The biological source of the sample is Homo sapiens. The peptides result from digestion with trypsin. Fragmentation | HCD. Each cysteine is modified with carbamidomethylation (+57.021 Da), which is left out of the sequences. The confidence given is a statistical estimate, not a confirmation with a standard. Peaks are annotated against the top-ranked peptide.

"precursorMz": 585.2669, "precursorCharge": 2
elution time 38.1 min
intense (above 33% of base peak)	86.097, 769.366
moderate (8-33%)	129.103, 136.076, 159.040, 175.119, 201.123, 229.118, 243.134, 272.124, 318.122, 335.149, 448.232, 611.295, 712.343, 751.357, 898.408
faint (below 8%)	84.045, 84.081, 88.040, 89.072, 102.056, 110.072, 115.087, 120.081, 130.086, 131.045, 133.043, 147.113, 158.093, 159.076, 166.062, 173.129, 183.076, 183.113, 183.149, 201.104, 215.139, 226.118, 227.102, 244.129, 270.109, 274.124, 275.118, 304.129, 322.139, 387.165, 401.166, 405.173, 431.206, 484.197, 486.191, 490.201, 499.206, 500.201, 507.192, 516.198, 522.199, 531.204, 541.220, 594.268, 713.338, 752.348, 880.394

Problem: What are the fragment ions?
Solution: 84.045 (imm E-H2O); 86.097 (imm L/I); 88.040 (imm D); 102.056 (imm E); 131.045 (a1); 133.043 (imm C(cam)); 136.076 (imm Y); 158.093 (y1-NH3); 159.040 (b1); 159.076 (GT internal); 175.119 (y1); 215.139 (LE-CO internal); 243.134 (LE internal); 244.129 (a2); 272.124 (b2); 274.124 (LC internal); 304.129 (GTY-H2O internal); 318.122 (y2-NH3); 322.139 (GTY internal); 335.149 (y2); 401.166 (b3); 431.206 (y3-NH3); 448.232 (y3); 541.220 (b5-H2O); 594.268 (y4-NH3); 611.295 (y4); 712.343 (y5); 751.357 (y6-H2O); 769.366 (y6); 880.394 (y7-H2O); 898.408 (y7)

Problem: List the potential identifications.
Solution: [+43.0058]-DLEGTYLCR - 99%

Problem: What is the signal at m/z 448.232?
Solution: The ion observed at m/z 448.232 is y3. It represents the last 3 residues (LCR), charge 1+.

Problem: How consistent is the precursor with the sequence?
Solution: Calculated m/z: 585.2664; error: +0.8 ppm.

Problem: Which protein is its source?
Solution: Intercellular adhesion molecule 1 (ICAM1, P05362), residues 450 to 458.

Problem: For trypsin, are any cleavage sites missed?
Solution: No missed cleavages.